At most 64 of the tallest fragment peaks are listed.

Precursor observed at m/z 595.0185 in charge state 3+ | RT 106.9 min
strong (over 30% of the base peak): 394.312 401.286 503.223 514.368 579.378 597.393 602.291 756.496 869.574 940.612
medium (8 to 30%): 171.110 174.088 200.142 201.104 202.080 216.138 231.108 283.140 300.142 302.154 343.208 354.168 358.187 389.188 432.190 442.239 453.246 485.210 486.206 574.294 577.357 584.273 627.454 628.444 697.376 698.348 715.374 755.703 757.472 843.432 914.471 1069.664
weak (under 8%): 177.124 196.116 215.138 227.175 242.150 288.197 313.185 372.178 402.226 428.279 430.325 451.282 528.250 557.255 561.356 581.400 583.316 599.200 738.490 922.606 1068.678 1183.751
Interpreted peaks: 171.110 is internal-AV | 174.088 is a2 | 202.080 is b2 | 227.175 is internal-LL | 242.150 is internal-LQ | 283.140 is b3-H2O | 288.197 is y2 | 313.185 is internal-LQA | 401.286 is y3 | 432.190 is b4 | 485.210 is b5-H2O | 486.206 is b5-NH3 | 503.223 is b5 | 514.368 is y4 | 574.294 is a6 | 584.273 is b6-H2O | 602.291 is b6 | 627.454 is y5 | 697.376 is b7-H2O | 698.348 is b7-NH3 | 715.374 is b7 | 738.490 is y6-H2O | 756.496 is y6 | 843.432 is b8 | 869.574 is y7 | 914.471 is b9 | 922.606 is y8-H2O | 940.612 is y8 | 1068.678 is y9
Suggested sequence: NSVMAVLQALELLLIR, confident
PTMs: none
Chemical formula: C80H143N21O22S
Monoisotopic mass: 1782.0437 Da
Precursor error: -5.6 ppm
Share of listed intensity explained: 57%
Cleavages seen: 12 of 15
From protein: N-fatty-acyl-amino acid synthase/hydrolase PM20D1 (Pm20d1, A6IC31)
Location: 160-175
Organism: Rattus norvegicus
Neutral mass: 1782.034 Da
Order taken from the database: N1-S2, V3-M4, I15-R16

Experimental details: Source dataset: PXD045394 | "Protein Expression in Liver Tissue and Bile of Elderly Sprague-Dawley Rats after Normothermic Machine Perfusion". The sample material stems from Rattus norvegicus. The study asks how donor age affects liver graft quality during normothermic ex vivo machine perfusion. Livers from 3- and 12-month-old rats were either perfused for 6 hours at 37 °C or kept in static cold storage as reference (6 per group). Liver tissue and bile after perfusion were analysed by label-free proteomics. The proteins were cleaved with trypsin. Instrument for these spectra: impact II.